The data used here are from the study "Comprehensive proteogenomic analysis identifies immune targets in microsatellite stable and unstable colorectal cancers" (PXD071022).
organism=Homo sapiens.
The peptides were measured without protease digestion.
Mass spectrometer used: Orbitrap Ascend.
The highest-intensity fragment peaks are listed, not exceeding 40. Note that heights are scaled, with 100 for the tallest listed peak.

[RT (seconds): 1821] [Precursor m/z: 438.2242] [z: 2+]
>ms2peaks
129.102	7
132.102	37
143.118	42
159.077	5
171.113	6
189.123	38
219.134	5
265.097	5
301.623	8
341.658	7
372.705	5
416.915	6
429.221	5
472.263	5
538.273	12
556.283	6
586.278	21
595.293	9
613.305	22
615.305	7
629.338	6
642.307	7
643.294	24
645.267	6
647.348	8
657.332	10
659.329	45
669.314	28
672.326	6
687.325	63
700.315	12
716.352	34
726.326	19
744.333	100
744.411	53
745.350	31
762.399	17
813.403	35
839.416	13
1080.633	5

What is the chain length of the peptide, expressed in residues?
It contains 9 residues.

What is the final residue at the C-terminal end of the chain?
Leucine or isoleucine, symbol L/I.

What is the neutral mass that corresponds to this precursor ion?
Applying (m/z − 1.00728) × 2 yields 874.434 Da.

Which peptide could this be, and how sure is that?
MPRGSGTGI
P(correct): 0.99

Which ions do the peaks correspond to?
y1 (132.102), internal GT (159.077), y2-H2O (171.113), y2 (189.123), y8^2 (372.705), p-H2O^2 (429.221), internal PRGSGT (556.283), b6 (586.278), y7-H2O (629.338), y7 (647.348), a7 (659.329), b7-H2O (669.314), b7 (687.325)

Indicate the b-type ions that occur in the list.
b6 and b7.

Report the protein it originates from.
5'-3' exoribonuclease 2 (XRN2, Q9H0D6), residues 822 to 830.

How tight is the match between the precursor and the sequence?
Compared with the calculated m/z (438.2238), the error amounts to +0.9 ppm.